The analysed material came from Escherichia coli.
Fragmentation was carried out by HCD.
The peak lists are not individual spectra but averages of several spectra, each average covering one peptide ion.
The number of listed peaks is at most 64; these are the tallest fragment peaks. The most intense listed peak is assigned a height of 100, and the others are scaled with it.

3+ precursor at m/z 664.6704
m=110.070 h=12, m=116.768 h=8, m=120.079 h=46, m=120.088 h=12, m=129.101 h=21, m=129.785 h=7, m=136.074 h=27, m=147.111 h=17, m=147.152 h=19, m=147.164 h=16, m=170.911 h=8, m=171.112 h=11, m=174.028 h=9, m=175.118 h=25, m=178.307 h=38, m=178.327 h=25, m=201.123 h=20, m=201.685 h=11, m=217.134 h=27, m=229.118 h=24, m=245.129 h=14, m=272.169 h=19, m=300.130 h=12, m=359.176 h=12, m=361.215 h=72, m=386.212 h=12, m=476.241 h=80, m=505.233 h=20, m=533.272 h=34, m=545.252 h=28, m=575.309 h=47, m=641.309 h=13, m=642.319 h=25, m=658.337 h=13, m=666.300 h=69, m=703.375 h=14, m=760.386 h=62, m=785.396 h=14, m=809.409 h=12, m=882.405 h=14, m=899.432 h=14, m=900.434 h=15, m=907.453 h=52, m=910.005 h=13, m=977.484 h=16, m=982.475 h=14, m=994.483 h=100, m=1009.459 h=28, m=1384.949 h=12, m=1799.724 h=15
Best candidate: MLNQGLQNVSFGQVN[+0.9840]SVR (near certain)
Modifications: deamidation on N15
Elemental formula: C84H138N26O28S
Order taken from the database: M1-L2, N3-Q7, G12-Q13, S16-V17
Peak annotations: imm. F 120.08, int. GL 171.11, y1 175.12, a2 217.13, b2 245.13, int. NQG 300.13, y3 361.22, y4 476.24, y5 575.31, y7 760.39, b7 785.40, b8-NH3 882.41, b8 899.43, b8 isotope 900.43, y8 907.45, y9 994.48